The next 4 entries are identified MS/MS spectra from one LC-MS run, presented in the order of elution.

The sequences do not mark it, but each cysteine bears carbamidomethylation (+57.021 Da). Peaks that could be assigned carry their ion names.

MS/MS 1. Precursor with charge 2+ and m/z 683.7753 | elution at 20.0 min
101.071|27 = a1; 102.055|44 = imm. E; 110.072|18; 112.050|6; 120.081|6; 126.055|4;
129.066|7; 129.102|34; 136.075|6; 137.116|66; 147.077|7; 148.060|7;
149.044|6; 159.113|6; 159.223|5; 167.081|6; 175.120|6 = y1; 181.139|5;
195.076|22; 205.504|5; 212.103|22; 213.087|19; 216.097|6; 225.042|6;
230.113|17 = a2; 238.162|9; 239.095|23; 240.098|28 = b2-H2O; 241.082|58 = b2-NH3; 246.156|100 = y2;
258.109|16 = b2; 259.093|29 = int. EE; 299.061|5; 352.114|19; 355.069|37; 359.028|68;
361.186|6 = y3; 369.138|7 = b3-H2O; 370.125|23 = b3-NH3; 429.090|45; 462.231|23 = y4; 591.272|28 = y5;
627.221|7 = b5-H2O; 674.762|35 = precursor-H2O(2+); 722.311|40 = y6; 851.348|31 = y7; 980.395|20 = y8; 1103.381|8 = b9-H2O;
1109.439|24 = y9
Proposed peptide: QEEEEMETDAR (99%)

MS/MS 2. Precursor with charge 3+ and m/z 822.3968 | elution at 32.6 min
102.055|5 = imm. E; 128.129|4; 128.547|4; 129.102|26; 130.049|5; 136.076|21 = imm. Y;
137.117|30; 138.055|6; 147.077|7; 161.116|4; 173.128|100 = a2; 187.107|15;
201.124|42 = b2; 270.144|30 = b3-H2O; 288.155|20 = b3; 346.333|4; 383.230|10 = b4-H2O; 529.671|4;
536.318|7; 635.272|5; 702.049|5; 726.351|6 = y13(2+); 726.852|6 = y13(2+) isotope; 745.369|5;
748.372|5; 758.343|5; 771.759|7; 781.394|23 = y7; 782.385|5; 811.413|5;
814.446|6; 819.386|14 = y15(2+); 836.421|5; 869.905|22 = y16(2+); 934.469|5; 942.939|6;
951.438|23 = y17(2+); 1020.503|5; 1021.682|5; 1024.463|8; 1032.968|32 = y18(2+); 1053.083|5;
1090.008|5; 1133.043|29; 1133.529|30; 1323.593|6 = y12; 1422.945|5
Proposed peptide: SISLYYTGEKGQNQDYRGGKNS (90%)

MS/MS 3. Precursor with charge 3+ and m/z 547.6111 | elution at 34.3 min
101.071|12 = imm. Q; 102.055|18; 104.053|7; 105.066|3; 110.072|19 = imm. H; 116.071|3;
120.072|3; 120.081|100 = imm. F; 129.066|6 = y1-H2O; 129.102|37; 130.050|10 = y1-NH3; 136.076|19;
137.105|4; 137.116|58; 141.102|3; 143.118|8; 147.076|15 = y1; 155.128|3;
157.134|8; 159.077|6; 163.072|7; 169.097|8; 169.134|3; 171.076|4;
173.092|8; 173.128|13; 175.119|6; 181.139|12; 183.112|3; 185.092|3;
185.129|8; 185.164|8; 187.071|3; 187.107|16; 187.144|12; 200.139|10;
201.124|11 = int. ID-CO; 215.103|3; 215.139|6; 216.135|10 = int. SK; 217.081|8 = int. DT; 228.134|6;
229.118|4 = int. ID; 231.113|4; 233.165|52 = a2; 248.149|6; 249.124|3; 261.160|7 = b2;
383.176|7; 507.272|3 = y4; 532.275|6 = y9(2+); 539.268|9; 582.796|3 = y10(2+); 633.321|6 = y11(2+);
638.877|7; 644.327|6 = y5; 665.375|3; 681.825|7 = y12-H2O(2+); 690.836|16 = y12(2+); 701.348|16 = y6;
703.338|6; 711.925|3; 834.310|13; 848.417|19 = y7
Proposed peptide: FIDTTSKFGHGRFQ (99%)

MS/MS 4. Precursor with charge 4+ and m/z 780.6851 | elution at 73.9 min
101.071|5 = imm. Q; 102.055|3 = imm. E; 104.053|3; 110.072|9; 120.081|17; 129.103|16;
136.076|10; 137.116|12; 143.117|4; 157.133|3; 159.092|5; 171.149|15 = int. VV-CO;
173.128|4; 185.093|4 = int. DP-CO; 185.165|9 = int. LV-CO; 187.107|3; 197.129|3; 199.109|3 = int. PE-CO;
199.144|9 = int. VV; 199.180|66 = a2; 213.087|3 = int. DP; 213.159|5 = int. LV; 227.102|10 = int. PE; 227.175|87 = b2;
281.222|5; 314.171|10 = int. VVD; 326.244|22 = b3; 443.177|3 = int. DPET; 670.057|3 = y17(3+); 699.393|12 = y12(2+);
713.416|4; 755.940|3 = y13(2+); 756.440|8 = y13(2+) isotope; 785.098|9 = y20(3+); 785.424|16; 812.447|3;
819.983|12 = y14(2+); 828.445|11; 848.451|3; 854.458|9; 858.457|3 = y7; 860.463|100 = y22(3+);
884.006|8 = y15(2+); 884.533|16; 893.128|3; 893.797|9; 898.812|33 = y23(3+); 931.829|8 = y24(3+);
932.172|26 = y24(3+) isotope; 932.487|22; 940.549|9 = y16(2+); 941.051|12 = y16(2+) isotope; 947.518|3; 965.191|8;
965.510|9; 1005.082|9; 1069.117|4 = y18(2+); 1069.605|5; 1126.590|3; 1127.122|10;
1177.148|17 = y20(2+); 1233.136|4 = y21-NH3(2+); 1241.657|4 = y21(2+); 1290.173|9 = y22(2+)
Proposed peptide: LLVVDPETDEQLQKLGVQVREELLRAQ via the M+1 peak (90%)

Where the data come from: Sample species: Homo sapiens. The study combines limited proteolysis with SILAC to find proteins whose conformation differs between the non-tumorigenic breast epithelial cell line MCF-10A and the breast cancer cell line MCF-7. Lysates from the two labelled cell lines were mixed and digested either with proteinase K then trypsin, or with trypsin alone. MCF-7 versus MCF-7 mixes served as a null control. Sample details: strain: MCF-7; material: cell lysate; method: SILAC, Q Exactive; silac pair: MCF-7 vs MCF-7 control. Ion dissociation was performed by HCD.